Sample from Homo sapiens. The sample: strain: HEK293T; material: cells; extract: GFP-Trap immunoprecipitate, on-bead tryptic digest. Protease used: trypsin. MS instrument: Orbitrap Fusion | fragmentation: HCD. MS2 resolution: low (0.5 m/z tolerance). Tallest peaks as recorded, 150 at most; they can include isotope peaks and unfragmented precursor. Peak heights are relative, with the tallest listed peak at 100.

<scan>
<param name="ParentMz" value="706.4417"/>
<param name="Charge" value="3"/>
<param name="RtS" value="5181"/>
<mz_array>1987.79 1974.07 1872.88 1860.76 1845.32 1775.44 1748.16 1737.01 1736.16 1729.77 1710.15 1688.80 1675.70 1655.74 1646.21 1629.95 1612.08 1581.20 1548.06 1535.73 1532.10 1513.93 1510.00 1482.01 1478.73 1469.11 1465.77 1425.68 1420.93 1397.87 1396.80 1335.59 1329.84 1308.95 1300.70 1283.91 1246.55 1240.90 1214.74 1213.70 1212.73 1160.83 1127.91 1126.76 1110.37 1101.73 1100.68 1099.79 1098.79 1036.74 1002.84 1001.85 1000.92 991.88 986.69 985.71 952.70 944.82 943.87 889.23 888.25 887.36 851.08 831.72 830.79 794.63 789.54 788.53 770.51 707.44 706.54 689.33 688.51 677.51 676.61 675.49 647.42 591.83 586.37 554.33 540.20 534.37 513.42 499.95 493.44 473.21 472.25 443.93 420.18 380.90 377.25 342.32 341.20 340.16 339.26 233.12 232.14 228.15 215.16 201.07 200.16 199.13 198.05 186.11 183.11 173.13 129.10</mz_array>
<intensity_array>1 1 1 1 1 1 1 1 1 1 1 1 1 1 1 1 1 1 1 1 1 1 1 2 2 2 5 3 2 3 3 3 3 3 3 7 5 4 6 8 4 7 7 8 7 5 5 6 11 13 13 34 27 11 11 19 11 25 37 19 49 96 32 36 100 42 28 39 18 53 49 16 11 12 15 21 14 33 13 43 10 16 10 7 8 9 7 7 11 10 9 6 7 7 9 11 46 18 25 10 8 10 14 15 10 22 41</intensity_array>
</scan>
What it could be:
#1 KFTLGKIPLKPPPLELLNV (confidence 99%)
Elemental formula: C103H173N23O24; Monoisotopic mass: 2116.3024 Da; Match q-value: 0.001; Organism: Homo sapiens; Observed mass: 2116.303 Da
Peak annotations: [(830.79, "b15^2"), (887.36, "b16^2"), (232.14, "y2"), (554.33, "b15^3"), (788.53, "b7"), (943.87, "b17^2"), (591.83, "b16^3"), (1000.92, "b18^2"), (215.16, "y2-NH3"), (675.49, "b6"), (770.51, "b7-H2O"), (647.42, "a6"), (991.88, "b18-H2O^2 or y9"), (377.25, "b3"), (473.21, "b4-NH3"), (1126.76, "b10"), (472.25, "b4-H2O"), (1127.91, "b10 iso1"), (499.95, "b9^2"), (1329.84, "y12")]